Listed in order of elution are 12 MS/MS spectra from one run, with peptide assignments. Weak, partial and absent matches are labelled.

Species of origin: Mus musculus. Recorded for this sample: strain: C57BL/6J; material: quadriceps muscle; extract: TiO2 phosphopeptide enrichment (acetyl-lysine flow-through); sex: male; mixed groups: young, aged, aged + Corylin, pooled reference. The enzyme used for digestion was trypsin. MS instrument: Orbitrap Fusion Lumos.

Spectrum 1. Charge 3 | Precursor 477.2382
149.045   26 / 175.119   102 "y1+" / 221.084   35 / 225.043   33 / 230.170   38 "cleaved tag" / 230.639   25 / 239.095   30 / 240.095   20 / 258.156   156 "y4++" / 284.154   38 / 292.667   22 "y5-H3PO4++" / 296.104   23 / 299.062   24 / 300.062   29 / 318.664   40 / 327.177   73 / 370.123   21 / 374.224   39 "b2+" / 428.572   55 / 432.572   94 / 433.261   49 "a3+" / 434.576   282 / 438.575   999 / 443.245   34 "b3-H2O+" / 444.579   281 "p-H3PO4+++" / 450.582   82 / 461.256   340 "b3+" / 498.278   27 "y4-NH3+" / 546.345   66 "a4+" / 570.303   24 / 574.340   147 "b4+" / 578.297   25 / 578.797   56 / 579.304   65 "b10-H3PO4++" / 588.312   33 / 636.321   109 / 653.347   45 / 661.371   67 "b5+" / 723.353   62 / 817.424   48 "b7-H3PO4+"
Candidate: (tmt)-SGSISSS(ph)PSRR
Reliability: good

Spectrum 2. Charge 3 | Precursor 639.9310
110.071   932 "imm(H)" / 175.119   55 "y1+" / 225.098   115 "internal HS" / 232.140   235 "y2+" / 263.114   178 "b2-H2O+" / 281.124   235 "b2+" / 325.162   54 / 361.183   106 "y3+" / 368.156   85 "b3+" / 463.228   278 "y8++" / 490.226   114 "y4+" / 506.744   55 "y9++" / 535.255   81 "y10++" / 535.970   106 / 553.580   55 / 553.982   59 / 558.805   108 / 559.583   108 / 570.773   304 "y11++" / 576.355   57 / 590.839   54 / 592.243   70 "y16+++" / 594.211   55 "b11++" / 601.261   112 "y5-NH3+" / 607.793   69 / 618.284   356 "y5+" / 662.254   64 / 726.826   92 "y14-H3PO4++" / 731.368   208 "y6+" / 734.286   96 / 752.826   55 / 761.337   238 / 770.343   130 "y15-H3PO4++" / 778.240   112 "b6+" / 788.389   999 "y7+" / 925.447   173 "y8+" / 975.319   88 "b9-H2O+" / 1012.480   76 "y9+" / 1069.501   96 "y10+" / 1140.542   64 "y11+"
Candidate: (ac)-THSS(ph)QDAGSHGIQEEGR
Reliability: firm

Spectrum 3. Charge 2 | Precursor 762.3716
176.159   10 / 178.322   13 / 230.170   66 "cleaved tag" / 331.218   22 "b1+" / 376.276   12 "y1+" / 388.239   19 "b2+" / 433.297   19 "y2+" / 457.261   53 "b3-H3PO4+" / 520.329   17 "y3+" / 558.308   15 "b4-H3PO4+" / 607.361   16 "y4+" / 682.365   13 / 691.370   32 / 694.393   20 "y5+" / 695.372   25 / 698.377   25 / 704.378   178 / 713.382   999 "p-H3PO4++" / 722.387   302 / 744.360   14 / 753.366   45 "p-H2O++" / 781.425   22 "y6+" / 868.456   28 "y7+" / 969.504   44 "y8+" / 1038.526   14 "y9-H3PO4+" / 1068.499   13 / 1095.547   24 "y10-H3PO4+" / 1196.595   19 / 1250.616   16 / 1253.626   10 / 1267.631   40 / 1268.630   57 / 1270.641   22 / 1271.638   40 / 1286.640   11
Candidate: (tmt)-TGS(ph)TSSSSSGK(tmt)
Reliability: firm

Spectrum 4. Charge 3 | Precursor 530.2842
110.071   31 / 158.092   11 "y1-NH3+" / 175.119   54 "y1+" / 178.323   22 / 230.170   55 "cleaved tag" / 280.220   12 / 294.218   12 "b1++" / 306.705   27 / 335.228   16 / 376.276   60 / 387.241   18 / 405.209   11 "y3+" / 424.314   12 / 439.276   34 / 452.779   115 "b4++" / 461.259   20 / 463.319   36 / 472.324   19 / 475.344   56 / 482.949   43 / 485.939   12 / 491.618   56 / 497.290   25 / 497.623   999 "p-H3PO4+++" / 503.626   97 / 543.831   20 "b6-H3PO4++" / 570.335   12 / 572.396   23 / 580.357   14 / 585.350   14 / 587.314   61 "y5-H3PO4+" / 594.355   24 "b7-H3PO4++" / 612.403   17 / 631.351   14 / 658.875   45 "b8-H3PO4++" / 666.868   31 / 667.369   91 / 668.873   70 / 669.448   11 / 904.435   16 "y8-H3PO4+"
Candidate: (tmt)-K(tmt)TTDIS(ph)TER
Reliability: firm

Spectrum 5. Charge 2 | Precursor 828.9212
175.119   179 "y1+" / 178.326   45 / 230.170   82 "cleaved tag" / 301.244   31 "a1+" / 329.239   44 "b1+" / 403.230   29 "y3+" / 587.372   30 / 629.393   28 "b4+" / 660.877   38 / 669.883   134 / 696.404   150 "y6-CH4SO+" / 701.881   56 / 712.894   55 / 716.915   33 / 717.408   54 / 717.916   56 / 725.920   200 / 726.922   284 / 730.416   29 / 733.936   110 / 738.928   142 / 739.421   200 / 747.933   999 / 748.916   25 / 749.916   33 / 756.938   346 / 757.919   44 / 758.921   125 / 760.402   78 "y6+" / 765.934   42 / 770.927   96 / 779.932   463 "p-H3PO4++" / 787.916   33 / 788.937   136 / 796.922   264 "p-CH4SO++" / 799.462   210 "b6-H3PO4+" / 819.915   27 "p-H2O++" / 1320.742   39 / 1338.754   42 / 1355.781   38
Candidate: (tmt)-VSGRTS(ph)PLM(ox)LDR
Reliability: fair
Other contenders: (tmt)-VSGRT(ph)SPLM(ox)LDR (speculative)

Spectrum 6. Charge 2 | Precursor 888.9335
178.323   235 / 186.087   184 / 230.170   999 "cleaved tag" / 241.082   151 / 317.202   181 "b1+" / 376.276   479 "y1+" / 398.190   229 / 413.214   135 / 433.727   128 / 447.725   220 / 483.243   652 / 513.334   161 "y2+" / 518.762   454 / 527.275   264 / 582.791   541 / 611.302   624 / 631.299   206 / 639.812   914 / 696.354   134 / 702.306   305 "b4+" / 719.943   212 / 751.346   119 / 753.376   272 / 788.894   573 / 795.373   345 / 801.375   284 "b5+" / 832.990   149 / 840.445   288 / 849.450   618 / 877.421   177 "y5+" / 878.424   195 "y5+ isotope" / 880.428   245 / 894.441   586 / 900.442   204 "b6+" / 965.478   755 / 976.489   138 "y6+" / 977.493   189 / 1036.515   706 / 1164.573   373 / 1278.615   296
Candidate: (tmt)-SY(ph)AAVVTNC(mmts)HK(tmt)
Reliability: firm

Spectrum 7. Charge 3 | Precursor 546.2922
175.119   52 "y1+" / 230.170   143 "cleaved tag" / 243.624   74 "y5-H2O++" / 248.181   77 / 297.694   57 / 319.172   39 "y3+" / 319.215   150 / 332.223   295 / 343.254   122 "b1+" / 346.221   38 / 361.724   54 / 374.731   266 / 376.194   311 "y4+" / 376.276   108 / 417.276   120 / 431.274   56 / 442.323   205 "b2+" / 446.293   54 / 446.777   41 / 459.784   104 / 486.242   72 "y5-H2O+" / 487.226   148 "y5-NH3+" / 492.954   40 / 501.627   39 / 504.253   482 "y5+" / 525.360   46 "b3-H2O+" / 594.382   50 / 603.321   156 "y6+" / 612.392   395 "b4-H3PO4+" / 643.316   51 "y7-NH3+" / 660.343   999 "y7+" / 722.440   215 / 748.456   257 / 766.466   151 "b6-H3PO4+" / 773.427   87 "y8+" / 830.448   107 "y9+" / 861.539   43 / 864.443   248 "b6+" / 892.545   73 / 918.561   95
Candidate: (tmt)-LVTS(ph)PGLGVQGSGR
Reliability: fair
Other contenders: (tmt)-LVT(ph)SPGLGVQGSGR (speculative)

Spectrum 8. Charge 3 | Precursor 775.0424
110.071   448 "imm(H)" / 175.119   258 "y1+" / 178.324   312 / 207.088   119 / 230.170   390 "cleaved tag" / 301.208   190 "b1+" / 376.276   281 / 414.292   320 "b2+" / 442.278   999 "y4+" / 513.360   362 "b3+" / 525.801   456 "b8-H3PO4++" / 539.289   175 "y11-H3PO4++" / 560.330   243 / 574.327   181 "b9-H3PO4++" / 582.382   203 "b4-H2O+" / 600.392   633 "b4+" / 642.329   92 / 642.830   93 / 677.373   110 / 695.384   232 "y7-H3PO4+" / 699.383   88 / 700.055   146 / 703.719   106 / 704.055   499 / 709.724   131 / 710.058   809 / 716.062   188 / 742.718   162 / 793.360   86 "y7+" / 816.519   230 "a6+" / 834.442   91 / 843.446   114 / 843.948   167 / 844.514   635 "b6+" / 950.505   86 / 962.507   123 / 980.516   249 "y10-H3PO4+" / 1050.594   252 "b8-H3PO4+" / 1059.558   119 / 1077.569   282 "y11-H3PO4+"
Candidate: (tmt)-AIVSPFHS(ph)PPSTPSS(ph)PGIR
Reliability: good
Other contenders: (tmt)-AIVSPFHS(ph)PPSTPS(ph)SPGIR (speculative)

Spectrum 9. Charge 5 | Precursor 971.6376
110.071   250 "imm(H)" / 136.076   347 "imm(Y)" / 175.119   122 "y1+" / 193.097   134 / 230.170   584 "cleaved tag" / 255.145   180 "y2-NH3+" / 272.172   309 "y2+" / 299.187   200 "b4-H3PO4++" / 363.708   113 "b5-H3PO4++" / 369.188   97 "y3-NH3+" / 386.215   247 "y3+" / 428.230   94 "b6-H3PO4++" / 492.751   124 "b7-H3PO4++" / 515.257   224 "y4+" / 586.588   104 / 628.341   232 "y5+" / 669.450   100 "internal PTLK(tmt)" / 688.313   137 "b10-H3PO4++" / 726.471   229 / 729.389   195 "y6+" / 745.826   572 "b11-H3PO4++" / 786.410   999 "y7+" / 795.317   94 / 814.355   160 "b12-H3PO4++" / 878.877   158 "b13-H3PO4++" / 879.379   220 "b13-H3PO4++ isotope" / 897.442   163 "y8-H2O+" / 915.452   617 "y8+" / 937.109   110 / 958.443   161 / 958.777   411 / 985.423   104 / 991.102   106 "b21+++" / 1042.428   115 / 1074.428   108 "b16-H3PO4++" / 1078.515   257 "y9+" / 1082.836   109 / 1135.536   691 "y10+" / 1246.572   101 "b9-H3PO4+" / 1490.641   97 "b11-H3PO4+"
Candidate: (tmt)-RAAS(ph)EEEC(mmts)LEDHEM(ox)EDGPTLK(tmt)PAFGM(ox)TQGYEGTLENPR
Reliability: firm

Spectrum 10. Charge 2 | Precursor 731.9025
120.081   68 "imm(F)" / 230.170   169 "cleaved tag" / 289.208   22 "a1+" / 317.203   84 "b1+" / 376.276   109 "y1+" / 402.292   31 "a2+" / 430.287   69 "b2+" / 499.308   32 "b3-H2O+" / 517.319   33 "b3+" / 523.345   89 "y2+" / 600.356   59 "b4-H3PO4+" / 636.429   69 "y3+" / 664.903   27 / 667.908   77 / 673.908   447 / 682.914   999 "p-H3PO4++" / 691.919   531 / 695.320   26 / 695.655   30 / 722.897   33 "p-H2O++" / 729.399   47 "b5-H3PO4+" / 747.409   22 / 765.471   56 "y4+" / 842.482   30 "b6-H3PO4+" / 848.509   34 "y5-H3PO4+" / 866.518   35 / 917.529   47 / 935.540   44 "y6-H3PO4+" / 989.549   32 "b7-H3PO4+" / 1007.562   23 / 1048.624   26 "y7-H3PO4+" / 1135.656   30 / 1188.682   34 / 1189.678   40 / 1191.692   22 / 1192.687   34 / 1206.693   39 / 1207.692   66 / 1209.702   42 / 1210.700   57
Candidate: (tmt)-SLST(ph)ELFK(tmt)
Reliability: tentative
Other contenders: (tmt)-SLST(ph)EIFK(tmt) (tentative); (tmt)-SLS(ph)TELFK(tmt) (speculative)

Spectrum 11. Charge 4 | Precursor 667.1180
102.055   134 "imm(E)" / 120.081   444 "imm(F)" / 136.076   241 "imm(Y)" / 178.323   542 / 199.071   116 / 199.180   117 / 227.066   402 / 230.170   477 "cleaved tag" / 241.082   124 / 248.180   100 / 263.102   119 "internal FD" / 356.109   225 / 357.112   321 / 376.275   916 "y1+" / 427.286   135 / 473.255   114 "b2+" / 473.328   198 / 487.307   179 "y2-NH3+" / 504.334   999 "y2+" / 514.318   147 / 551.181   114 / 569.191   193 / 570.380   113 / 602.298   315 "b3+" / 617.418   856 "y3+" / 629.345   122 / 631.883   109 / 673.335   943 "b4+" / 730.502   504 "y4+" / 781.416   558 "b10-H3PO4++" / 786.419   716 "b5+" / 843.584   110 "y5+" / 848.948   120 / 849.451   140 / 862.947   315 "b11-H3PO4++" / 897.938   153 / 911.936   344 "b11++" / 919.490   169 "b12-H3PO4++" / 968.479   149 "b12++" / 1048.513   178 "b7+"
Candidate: (tmt)-NEEAIFDSS(ph)K(tmt)YIILQK(tmt)
Reliability: fair
Other contenders: (tmt)-NEEAIFDS(ph)SK(tmt)YIILQK(tmt) (speculative)

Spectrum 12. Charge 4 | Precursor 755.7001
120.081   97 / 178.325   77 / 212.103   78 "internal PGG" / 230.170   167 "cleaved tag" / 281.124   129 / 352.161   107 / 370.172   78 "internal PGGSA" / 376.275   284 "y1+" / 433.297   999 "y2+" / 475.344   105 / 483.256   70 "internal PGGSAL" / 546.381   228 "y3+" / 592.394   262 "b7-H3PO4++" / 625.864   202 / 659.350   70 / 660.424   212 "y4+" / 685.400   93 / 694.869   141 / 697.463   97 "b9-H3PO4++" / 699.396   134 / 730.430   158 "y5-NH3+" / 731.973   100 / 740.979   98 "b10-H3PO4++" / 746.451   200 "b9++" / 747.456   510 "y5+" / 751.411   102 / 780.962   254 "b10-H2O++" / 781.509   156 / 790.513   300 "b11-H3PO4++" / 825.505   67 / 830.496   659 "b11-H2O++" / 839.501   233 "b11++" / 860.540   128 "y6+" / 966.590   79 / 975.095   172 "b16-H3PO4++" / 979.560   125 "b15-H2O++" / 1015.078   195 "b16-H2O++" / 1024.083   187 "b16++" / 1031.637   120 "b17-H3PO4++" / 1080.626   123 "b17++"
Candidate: (tmt)-TITLVK(tmt)S(ph)PISVPGGSALISNLGK(tmt)
Reliability: fair
Other contenders: (tmt)-T(ph)ITLVK(tmt)SPISVPGGSALISNLGK(tmt) (speculative); (tmt)-TIT(ph)LVK(tmt)SPISVPGGSALISNLGK(tmt) (speculative)